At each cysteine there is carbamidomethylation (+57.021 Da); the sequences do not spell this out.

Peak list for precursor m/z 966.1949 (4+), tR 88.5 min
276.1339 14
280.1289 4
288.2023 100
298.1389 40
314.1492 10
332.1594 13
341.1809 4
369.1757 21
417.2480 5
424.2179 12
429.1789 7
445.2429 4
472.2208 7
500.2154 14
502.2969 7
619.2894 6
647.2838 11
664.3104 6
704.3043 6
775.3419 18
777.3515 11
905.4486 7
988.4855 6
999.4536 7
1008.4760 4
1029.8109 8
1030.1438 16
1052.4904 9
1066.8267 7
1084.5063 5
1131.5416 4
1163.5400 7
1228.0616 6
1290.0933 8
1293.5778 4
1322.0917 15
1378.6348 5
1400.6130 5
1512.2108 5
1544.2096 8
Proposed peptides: {"APEAMFQPSFLGMESAGIHETTYNSIM(ox)KCDVDIR": "almost certain"}
Calculated monoisotopic mass: 3860.7518 Da | Precursor error: -0.3 ppm | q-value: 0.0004 | Measured neutral mass: 3860.750 Da
Annotated peaks: int(FQ) 276.1339 | b3-H2O 280.1289 | y2 288.2023 | b3 298.1389 | int(PSF-H2O) 314.1492 | int(PSF) 332.1594 | a4 341.1809 | b4 369.1757 | int(PEAM) 429.1789 | int(PSFL) 445.2429 | a5 472.2208 | b5 500.2154 | y4 502.2969 | a6 619.2894 | b6 647.2838 | int(PEAMFQ) 704.3043 | b7 775.3419 | y6 777.3515 | y7 905.4486 | y8-CH4SO 988.4855 | y16 2+ 999.4536 | y27 3+ 1029.8109 | y27 3+ isotope 1030.1438 | y8 1052.4904 | y18 2+ 1084.5063 | y20-CH4SO 2+ 1131.5416 | y20 2+ 1163.5400 | y21 2+ 1228.0616 | y23-CH4SO 2+ 1290.0933 | y22 2+ 1293.5778 | y23 2+ 1322.0917 | y24 2+ 1378.6348 | y27-CH4SO 2+ 1512.2108 | y27 2+ 1544.2096

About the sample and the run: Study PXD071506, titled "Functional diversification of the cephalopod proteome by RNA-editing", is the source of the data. The study's record names Homo sapiens and Doryteuthis pealeii. The study examines how extensive ADAR-mediated RNA editing (protein recoding) in the squid Doryteuthis pealeii reshapes the proteome, covering protein abundance, stability, subcellular localization, post-translational modifications and enzyme activity. It uses multi-protease abundance proteomics, phosphoproteomics and solvent-shift assays, with follow-up functional work on edited variants of the E3 ligase MARCHF5. Digested with trypsin. Data were collected with HCD fragmentation on Orbitrap Exploris 480.